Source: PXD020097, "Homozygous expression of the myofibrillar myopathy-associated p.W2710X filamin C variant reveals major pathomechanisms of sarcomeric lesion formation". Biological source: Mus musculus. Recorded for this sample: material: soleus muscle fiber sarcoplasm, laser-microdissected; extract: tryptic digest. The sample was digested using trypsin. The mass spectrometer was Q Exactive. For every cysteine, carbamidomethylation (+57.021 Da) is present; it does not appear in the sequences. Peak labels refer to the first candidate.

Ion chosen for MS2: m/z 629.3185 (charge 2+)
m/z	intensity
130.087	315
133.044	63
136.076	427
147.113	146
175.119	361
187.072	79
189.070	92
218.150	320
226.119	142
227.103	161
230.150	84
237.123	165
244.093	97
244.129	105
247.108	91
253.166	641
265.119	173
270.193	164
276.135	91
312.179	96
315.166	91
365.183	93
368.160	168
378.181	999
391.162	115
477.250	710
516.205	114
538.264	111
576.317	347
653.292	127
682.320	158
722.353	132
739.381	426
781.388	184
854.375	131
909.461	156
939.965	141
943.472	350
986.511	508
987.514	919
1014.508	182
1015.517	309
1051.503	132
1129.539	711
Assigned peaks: y3+ = 378.181 | y10+ = 1129.539 | y4+ = 477.250 | immonium Y = 136.076 | y6+ = 739.381 | y8+ = 943.472 | y5+ = 576.317 | y2+ = 218.150 | y1-NH3+ = 130.087 | b7+ = 781.388 | y9+ = 1014.508 | int GFY = 368.160 | b2-NH3+ = 227.103 | b6+ = 682.320 | y1+ = 147.113 | b2-H2O+ = 226.119 | y6-NH3+ = 722.353 | int DAGF = 391.162 | b2+ = 244.129 | int DAG = 244.093 | int AGF = 276.135 | b3+ = 315.166 | int DA = 187.072 | immonium C(cam) = 133.044
Proposed peptide: KDAGFYVVCAK [0.99]
Modifications: only the fixed ones | Elemental formula: C57H88N14O16S | Monoisotopic mass: 1256.6223 Da | Bonds covered: 9 of 10 | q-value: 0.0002 | Protein: Titin (Ttn, A2ASS6) | Residues whose order the peaks leave open: G4-F5